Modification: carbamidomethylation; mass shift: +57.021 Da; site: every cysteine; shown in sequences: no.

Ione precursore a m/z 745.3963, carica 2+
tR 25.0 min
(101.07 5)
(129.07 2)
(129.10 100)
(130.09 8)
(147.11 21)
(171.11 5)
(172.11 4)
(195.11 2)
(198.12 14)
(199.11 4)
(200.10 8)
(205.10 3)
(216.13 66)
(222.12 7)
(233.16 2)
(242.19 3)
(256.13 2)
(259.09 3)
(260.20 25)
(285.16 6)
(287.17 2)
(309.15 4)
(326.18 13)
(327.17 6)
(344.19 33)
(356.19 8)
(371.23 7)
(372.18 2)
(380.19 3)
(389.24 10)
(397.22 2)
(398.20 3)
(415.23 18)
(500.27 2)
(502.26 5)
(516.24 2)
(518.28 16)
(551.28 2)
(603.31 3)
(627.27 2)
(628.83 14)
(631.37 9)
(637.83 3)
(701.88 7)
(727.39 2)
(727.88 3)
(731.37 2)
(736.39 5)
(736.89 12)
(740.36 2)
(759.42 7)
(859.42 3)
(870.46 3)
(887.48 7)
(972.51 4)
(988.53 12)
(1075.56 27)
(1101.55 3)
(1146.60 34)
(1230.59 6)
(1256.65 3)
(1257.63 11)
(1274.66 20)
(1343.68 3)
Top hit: SKQASTQQIEELK
Est. probability: 0.99
Mods: none
Monoisotopic mass: 1488.7784 Da
Precursor mass error: -0.2 ppm
From protein: Myosin-8 (MYH8, P13535)
Residues whose order the peaks leave open: none
What each peak is:
Q immonium	101.07
y(1)-H2O	129.10
y(1)-NH3	130.09
y(1)	147.11
internal QA-CO	172.11
b(2)-H2O	198.12
b(2)-NH3	199.11
internal QA	200.10
b(2)	216.13
y(2)-H2O	242.19
internal EE	259.09
y(2)	260.20
b(3)-H2O	326.18
b(3)-NH3	327.17
b(3)	344.19
y(3)-H2O	371.23
internal IEE	372.18
y(3)	389.24
b(4)-H2O	397.22
b(4)-NH3	398.20
b(4)	415.23
y(4)-H2O	500.27
b(5)	502.26
y(4)	518.28
b(10) 2+	551.28
b(6)	603.31
y(11)-H2O 2+	628.83
y(5)	631.37
y(11) 2+	637.83
y(12) 2+	701.88
b(7)	731.37
parent-H2O 2+	736.39
parent-NH3 2+	736.89
y(6)	759.42
b(8)	859.42
y(7)-NH3	870.46
y(7)	887.48
b(9)	972.51
y(8)	988.53
y(9)	1075.56
b(10)	1101.55
y(10)	1146.60
b(11)	1230.59
y(11)-H2O	1256.65
y(11)-NH3	1257.63
y(11)	1274.66
b(12)	1343.68

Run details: The sample comes from Homo sapiens. Recorded for this sample: method: strong cation exchange fractionation; extract: strong cation exchange peptide fraction; fraction: SCX fraction 4. Protein cleavage by trypsin. Method used for fragmentation: HCD.